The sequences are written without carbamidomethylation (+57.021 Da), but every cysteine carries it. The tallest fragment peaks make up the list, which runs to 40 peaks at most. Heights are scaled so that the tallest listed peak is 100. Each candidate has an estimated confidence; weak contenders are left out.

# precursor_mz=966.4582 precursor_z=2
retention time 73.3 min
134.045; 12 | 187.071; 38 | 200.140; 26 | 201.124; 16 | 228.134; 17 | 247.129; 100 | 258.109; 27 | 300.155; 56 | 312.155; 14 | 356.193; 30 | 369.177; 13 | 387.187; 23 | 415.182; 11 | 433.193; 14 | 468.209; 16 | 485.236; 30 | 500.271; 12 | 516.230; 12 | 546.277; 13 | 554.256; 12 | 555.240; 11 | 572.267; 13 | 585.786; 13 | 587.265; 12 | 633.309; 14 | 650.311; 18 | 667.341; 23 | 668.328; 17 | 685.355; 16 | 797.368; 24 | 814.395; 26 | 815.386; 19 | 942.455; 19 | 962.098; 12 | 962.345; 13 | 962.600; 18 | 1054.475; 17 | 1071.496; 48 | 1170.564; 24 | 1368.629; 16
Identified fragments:
| m/z | ion |
|---|---|
| 134.045 | y1 |
| 247.129 | y2 |
| 433.193 | y4 |
| 546.277 | y5 |
| 633.309 | y6 |
| 228.134 | b2 |
| 356.193 | b3 |
| 485.236 | b4 |
| 572.267 | b5 |
| 685.355 | b6 |
| 814.395 | b7 |
| 942.455 | b8 |
| 1071.496 | b9 |
| 1170.564 | b10 |
| 415.182 | y4-H2O |
| 468.209 | b4-NH3 |
| 554.256 | b5-H2O |
| 555.240 | b5-NH3 |
| 667.341 | b6-H2O |
| 668.328 | b6-NH3 |
| 797.368 | b7-NH3 |
| 1054.475 | b9-NH3 |
| 1368.629 | b12-H2O |
| 200.140 | a2 |
| 187.071 | internal GE |
| 201.124 | internal SL |
| 258.109 | internal QE |
| 300.155 | internal LGE |
| 387.187 | internal ESLG |
First choice: NLQESLEQEVESLGELD
Probability correct: 0.99
Close rivals: none found
Formula: C80H130N20O35
Calculated monoisotopic mass: 1930.9007 Da
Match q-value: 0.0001
Taxon: Synechocystis sp.
Residues the ladder does not order: N1-L2, G14-E15

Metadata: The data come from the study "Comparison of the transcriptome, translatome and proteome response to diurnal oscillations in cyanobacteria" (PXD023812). This one is from Synechocystis sp. PCC 6803 substr. GT-I. The study asks why oscillating transcription under day-night cycles does not translate into oscillating protein levels in cyanobacteria. Synechocystis sp. PCC 6803 was grown in a turbidostat photobioreactor under an artificial sinusoidal day-night light regime and sampled at five diurnal time points in duplicate. The runs are the shotgun proteomics layer of a transcriptome, translatome and proteome comparison. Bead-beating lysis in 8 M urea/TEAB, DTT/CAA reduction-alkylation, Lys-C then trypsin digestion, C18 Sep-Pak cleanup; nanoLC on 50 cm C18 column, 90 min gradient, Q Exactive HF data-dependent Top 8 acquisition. The sample: strain: PCC 6803 substrain GT-I; material: cells; medium: BG-11; setting: turbidostat photobioreactor, artificial day-night light regime, 7% CO2. Proteolytic enzyme: trypsin. Spectra were acquired by HCD fragmentation; the instrument was Q Exactive HF.